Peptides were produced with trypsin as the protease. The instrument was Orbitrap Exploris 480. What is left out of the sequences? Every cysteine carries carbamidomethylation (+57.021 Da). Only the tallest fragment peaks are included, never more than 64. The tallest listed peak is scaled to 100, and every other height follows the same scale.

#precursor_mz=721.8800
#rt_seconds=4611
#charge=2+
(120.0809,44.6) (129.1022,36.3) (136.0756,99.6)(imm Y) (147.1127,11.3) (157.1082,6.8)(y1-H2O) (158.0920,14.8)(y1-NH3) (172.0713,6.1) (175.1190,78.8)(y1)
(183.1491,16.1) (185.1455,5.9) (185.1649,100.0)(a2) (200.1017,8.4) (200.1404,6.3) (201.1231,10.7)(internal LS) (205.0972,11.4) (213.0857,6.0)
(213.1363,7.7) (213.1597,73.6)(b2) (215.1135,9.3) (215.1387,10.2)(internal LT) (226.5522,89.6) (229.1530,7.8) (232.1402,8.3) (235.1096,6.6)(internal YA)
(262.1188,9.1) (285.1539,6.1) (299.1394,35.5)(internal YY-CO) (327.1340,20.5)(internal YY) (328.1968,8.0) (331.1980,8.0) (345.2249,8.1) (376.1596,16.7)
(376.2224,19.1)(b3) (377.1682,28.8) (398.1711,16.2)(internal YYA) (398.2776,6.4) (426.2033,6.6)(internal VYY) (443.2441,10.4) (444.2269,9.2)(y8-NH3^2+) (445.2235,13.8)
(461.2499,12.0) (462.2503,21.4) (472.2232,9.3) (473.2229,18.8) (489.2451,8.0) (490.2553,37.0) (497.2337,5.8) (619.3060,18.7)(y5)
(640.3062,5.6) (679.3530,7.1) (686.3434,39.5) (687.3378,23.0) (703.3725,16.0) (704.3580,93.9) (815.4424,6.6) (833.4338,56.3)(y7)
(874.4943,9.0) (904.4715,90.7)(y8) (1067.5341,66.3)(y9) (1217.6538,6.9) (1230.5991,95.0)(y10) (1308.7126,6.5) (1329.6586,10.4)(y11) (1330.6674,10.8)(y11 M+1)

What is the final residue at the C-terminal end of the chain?
Arginine, written R.

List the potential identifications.
IVYYALTELSDR, 0.99